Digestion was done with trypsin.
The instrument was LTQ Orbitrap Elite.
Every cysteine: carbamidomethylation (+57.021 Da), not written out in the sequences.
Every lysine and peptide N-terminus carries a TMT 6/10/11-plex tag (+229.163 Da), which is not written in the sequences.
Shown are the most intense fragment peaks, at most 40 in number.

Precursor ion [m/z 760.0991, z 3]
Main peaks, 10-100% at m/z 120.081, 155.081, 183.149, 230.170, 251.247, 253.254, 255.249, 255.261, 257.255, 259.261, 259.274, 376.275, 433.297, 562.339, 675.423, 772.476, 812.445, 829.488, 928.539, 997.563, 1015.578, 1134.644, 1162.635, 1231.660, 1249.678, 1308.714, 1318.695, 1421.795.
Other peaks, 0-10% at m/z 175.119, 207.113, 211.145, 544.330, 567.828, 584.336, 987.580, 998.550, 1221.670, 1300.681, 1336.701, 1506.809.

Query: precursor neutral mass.
It comes to 2277.275 Da, via (m/z − 1.00728) × 3.

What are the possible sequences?
RSQLDVSFSSLGPIEGK (99%)

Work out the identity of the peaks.
120.08 → immonium F
155.08 → int GP
183.15 → int PI-28
211.15 → int PI
230.17 → whole tag
376.28 → y1
433.30 → y2
544.33 → y3-18
562.34 → y3
584.34 → b3-17
675.42 → y4
772.48 → y5
812.45 → b5-17
928.54 → b6
987.58 → a7
997.56 → b7-18
998.55 → b7-17
1015.58 → b7
1134.64 → a8
1162.64 → b8
1221.67 → a9
1231.66 → b9-18
1249.68 → b9
1308.71 → a10
1318.70 → b10-18
1336.70 → b10
1506.81 → b12